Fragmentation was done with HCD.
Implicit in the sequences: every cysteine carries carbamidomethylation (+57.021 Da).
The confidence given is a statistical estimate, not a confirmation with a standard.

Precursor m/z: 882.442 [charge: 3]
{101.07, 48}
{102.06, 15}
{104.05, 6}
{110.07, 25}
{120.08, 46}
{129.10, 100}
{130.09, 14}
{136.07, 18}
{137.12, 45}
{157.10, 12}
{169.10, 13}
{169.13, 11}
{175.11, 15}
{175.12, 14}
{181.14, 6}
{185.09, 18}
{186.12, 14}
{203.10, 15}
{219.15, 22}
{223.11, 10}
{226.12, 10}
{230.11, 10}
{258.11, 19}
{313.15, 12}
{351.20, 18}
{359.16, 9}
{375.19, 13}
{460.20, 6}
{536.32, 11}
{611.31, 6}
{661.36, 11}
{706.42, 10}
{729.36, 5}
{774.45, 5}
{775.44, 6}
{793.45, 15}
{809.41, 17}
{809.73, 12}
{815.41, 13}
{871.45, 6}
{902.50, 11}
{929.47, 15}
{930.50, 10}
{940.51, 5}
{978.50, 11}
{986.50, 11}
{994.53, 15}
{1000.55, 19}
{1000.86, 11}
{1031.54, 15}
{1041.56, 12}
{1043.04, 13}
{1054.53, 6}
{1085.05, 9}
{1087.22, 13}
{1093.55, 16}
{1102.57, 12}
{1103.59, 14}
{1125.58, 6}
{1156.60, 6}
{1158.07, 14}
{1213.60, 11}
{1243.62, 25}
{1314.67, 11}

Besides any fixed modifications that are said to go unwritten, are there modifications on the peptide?
Nope.

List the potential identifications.
TTQETIDKTANQASDTFSGIGKKFG
Assignment confidence: 0.99

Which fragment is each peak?
imm. Q at 101.07, imm. E at 102.06, imm. F at 120.08, a2 at 175.11, b2-H2O at 185.09, b2 at 203.10, y2 at 223.11, b3-H2O at 313.15, y3 at 351.20, internal TQE at 359.16, b4 at 460.20, y5 at 536.32, y7 at 706.42, y8-H2O at 775.44, y8 at 793.45, y9 at 940.51, y19 2+ at 986.50, y10 at 1041.56, y20 2+ at 1043.04, y21-NH3 2+ at 1085.05, y21 2+ at 1093.55, y11 at 1156.60, y22 2+ at 1158.07, y23-NH3 2+ at 1213.60, y12 at 1243.62, y13 at 1314.67

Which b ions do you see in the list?
b2 and b4.

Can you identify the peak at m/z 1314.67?
Ion y13 is the peak at m/z 1314.67: the last 13 residues (ASDTFSGIGKKFG), charge 1+.

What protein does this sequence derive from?
Adipogenesis regulatory factor (ADIRF, Q15847), residues 49 to 73.

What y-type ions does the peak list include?
y2, y3, y5, y7, y8, y9, y10, y11, y12, y13, y19, y20, y21 and y22.